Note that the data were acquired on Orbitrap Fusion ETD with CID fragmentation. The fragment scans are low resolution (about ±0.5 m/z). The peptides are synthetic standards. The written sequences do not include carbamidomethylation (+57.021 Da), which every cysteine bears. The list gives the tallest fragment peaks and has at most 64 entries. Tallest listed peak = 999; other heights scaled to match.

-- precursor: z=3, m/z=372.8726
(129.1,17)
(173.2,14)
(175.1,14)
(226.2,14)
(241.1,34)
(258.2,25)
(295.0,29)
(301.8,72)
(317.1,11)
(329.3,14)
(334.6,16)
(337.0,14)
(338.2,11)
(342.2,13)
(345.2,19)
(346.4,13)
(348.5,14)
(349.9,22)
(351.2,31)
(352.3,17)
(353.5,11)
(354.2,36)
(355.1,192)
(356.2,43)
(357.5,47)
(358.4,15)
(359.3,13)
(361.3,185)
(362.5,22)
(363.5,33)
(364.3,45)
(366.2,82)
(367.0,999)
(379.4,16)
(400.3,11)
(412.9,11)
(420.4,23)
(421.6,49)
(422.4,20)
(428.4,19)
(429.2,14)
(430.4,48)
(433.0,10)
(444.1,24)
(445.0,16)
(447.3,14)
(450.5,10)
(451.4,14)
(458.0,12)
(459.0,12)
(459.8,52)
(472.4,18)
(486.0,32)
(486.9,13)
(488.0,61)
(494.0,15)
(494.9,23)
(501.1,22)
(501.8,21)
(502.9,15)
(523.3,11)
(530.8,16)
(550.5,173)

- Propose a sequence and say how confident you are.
  1) QEQESVRLK, probability 98%

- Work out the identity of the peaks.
  367.0  precursor-H2O^3
366.2  y6^2
430.4  y7^2
241.1  b2-NH3
351.2  b6^2
494.9  y8^2

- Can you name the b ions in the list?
  b6.

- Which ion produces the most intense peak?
  The peak at m/z 367.0 belongs to precursor-H2O^3, i.e. the whole peptide after loss of water.